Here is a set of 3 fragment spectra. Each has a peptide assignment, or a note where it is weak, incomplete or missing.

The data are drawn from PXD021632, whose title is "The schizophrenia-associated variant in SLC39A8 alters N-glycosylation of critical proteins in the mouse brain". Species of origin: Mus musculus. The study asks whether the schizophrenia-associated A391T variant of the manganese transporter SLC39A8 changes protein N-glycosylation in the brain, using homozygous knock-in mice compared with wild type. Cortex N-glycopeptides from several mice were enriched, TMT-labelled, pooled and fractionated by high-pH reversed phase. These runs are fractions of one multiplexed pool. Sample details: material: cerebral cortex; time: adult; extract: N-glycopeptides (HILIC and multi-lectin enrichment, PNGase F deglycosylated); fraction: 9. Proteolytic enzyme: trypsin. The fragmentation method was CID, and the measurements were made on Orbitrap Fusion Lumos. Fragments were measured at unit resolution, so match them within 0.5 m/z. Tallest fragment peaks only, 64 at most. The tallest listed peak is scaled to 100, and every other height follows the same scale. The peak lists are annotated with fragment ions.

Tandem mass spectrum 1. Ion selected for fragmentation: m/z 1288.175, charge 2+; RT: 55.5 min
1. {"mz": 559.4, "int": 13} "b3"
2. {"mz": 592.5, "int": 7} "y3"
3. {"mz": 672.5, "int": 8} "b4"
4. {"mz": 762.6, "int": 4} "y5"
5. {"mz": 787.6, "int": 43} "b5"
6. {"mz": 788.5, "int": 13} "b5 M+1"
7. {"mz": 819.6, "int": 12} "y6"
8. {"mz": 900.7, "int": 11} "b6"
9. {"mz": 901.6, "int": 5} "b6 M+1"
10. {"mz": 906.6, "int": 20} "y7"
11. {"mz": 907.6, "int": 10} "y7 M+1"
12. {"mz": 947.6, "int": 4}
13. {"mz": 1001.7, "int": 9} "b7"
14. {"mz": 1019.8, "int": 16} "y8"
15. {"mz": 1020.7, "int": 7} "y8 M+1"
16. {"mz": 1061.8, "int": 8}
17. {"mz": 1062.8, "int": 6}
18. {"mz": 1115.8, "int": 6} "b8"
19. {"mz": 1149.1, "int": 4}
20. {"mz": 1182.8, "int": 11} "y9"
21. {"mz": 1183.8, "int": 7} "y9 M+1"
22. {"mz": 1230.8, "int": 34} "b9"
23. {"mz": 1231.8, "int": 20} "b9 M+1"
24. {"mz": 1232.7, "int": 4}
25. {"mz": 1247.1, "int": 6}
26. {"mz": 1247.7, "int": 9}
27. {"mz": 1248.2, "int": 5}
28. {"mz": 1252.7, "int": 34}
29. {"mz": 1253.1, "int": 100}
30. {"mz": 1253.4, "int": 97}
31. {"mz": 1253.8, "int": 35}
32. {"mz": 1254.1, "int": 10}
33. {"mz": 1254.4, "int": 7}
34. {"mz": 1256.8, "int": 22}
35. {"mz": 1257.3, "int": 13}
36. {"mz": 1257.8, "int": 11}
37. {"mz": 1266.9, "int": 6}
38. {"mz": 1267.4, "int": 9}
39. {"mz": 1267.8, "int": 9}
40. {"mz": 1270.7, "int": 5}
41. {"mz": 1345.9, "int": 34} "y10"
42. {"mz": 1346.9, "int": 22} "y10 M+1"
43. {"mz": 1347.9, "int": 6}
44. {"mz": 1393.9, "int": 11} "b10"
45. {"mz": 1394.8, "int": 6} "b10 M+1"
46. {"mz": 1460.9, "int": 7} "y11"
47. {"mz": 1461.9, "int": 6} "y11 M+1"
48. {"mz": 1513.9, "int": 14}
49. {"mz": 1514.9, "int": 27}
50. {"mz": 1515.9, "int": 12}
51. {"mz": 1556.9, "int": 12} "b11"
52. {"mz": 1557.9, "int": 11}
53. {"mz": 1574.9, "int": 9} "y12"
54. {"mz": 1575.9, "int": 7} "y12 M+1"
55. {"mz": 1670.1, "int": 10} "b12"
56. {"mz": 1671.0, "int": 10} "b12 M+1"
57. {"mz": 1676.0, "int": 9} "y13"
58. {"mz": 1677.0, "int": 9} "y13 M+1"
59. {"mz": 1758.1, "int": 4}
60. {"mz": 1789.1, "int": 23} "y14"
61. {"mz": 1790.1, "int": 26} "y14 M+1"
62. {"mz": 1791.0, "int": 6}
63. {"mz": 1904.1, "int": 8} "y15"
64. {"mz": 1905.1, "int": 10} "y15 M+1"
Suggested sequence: [+229.1629]-TVEIN[+0.9840]LTNDYYLSGGLSEK[+229.1629], 0.98
PTMs: a TMT 6/10/11-plex tag on the N-terminus, deamidation on N5 and a TMT 6/10/11-plex tag on K19

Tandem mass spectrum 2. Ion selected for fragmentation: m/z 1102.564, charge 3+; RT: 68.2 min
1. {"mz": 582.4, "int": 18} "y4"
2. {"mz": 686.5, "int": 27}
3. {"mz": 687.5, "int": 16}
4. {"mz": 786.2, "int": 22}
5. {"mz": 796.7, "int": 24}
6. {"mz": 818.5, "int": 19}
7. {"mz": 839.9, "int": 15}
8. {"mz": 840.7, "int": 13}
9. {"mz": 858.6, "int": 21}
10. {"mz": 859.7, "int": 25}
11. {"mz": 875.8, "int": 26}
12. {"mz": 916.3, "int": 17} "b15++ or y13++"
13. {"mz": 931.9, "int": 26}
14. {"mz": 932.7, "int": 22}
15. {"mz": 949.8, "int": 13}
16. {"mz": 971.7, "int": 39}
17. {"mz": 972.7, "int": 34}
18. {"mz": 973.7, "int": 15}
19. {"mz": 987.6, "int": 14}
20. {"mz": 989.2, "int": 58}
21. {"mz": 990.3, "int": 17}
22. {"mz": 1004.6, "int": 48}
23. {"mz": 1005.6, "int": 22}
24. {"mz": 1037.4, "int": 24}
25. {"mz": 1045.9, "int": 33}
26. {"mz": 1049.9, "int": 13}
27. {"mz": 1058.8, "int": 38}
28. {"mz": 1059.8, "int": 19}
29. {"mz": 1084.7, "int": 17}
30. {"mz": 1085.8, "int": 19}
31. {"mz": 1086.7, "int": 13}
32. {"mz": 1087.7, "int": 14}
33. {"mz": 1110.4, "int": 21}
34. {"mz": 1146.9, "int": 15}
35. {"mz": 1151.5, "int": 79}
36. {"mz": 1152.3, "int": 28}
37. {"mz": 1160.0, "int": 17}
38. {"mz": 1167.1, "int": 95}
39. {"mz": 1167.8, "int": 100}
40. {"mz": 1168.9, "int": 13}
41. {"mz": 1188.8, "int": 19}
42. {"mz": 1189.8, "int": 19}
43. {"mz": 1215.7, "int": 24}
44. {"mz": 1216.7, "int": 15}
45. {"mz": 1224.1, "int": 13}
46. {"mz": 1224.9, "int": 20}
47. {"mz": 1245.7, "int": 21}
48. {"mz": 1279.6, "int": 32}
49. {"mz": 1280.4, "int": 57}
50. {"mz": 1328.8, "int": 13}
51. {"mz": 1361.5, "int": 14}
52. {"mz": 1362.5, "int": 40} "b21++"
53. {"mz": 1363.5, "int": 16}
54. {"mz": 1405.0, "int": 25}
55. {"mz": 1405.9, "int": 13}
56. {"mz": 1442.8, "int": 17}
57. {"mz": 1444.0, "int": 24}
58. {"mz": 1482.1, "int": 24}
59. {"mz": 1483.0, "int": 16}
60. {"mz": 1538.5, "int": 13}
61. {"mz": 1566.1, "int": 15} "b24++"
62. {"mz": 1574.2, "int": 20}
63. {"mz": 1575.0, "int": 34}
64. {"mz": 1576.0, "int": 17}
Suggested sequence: [+229.1629]-EAAQVDM[+15.9949]VNDGVEDLRGK[+229.1629]YGTMIYR isolated at M+1, 0.15; else [+229.1629]-EAAQVDMVNDGVEDLRGK[+229.1629]YGTM[+15.9949]IYR isolated at M+1, 0.05; else [+229.1629]-TTLMNIRNYNVAFEETTFLSLSREAR, 0.05

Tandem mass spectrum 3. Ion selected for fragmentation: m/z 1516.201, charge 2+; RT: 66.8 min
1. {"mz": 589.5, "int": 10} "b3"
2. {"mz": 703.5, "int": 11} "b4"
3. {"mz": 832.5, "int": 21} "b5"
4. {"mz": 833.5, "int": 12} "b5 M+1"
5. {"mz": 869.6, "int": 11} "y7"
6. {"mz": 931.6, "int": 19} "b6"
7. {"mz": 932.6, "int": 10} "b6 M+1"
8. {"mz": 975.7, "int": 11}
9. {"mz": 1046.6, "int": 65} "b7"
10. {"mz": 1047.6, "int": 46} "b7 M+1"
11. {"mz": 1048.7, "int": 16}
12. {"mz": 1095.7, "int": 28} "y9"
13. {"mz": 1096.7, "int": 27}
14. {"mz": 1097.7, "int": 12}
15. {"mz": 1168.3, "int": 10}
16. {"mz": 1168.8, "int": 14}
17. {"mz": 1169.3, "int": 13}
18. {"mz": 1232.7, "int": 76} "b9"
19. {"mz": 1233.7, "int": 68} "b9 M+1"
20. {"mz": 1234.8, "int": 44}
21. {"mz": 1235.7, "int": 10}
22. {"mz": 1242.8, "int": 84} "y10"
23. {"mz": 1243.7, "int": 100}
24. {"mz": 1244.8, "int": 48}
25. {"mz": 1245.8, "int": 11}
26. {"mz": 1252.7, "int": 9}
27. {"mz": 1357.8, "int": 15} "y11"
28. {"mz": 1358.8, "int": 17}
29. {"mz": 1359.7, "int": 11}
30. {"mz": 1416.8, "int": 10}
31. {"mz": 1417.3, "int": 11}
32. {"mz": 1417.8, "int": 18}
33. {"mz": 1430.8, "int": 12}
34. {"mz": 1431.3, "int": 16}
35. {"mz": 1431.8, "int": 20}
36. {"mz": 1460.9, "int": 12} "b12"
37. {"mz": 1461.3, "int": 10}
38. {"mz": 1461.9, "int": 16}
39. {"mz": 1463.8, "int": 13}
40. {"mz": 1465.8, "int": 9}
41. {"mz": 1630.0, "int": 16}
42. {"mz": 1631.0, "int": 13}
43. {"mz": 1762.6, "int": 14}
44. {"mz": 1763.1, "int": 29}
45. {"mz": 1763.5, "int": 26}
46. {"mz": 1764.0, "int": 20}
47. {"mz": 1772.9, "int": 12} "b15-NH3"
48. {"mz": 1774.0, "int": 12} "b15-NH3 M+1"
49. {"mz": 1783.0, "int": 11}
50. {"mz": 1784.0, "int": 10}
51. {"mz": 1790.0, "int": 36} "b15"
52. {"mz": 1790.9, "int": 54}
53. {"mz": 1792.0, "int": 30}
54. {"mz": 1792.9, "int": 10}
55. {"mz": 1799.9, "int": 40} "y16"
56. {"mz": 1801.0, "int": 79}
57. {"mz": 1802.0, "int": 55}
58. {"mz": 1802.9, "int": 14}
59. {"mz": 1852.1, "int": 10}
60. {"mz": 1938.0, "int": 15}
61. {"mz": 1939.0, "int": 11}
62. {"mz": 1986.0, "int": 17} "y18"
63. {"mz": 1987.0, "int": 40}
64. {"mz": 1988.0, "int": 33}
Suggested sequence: [+229.1629]-DMINEVDADGNGTIDFPEFLTMMAR, 0.90
PTMs: a TMT 6/10/11-plex tag on the N-terminus
Peptide ends: one end was not made by the enzyme